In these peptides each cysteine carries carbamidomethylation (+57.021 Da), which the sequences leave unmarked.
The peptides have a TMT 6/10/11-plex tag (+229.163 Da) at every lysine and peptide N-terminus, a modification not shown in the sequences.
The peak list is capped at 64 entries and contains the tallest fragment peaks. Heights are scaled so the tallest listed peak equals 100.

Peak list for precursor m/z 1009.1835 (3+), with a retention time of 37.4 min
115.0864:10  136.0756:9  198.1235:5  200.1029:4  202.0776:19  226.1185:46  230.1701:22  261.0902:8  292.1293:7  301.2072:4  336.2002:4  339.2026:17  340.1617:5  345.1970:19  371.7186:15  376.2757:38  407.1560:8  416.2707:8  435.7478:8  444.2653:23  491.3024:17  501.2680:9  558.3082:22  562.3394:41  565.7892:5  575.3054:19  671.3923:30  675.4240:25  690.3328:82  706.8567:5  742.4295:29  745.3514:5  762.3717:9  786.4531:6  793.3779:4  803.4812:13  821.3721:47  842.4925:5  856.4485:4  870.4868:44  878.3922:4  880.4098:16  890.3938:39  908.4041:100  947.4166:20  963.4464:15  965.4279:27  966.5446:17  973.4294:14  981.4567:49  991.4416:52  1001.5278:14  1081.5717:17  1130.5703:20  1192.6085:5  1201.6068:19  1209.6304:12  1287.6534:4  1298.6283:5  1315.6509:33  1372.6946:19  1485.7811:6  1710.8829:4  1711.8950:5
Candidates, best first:
  AAGELAQMEANPQIYQDYQIADK - 99%
Chemical formula: C127[13C]8H211N31[15N]2O43S; Precursor error: +0.6 ppm; Matched intensity: 43%; Source protein: Toxic anion resistance protein (EU348_14695, A0A411DU48); Protein positions: 187-209
Fragment annotation:
136.0756 imm. Y
230.1701 whole tag
301.2072 b1+
339.2026 PQI internal
340.1617 NPQ internal
376.2757 y1+
407.1560 YQD internal
491.3024 y2+
558.3082 b4+
562.3394 y3+
671.3923 b5+
675.4240 y4+
742.4295 b6+
745.3514 PQIYQD internal
786.4531 y5-NH3+
803.4812 y5+
842.4925 a7+
870.4868 b7+
966.5446 y6+
1001.5278 b8+
1081.5717 y7+
1130.5703 b9+
1192.6085 y8-NH3+
1201.6068 b10+
1209.6304 y8+
1287.6534 a11+
1298.6283 b11-NH3+
1315.6509 b11+
1372.6946 y9+
1485.7811 y10+
1710.8829 y12+
1711.8950 y12+ isotope

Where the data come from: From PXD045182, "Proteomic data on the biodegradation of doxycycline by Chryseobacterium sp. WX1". Derived from Chryseobacterium sp. P567. Protein cleavage by trypsin. Precursors were fragmented using HCD; instrument: Orbitrap Exploris 480.